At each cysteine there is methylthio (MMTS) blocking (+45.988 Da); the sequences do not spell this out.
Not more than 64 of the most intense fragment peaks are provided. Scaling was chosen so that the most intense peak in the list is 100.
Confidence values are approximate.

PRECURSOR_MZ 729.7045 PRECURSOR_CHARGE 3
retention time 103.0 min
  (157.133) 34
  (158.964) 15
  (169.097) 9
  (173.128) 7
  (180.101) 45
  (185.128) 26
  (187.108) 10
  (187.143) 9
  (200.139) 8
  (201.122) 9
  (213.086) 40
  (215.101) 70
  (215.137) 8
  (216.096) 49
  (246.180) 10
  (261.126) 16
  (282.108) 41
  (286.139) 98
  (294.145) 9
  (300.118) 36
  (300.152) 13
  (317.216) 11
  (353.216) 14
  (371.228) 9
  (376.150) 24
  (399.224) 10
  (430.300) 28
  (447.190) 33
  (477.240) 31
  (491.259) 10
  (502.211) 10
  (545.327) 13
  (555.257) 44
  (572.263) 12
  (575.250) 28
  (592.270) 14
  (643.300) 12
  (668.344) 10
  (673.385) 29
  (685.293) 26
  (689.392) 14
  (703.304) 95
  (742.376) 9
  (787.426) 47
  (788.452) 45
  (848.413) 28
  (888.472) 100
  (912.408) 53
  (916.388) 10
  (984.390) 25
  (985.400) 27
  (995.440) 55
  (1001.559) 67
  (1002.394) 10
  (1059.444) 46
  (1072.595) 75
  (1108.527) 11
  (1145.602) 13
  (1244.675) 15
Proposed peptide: LM(ox)DAQQPDSIAITNQDLAVK 0.99
Mods: oxidation on M2; Chemical formula: C92H155N25O34S; Calculated monoisotopic mass: 2186.0889 Da; Share of listed intensity explained: 42%; Backbone bonds with an ion: 14 of 19; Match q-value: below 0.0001; From protein: ADP-ribosylation factor guanine nucleotide-exchange factor SEC7 (SEC7, P11075); Measured neutral mass: 2186.092 Da; Residues whose order the peaks leave open: L1-M2, P7-I10, V19-K20
Ion assignments:
m/z 888.47: y8
m/z 703.30: b6
m/z 1072.60: y10
m/z 1001.56: y9
m/z 787.43: y7
m/z 282.11: int PDS-H2O
m/z 300.12: int PDS
m/z 447.19: b4
m/z 673.39: y6
m/z 430.30: y4
m/z 575.25: b5
m/z 685.29: b6-H2O
m/z 376.15: b3
m/z 261.13: b2
m/z 300.15: int DLA
m/z 545.33: y5
m/z 317.22: y3
m/z 246.18: y2
m/z 399.22: int DLAV

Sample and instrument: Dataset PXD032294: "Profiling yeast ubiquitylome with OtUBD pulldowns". Organism(s): Saccharomyces cerevisiae. Conditions of this sample: material: whole cell lysate, affinity pulldown eluate; medium: YPD; time: mid-exponential phase. Proteins were digested with trypsin. Spectra were acquired on Q Exactive.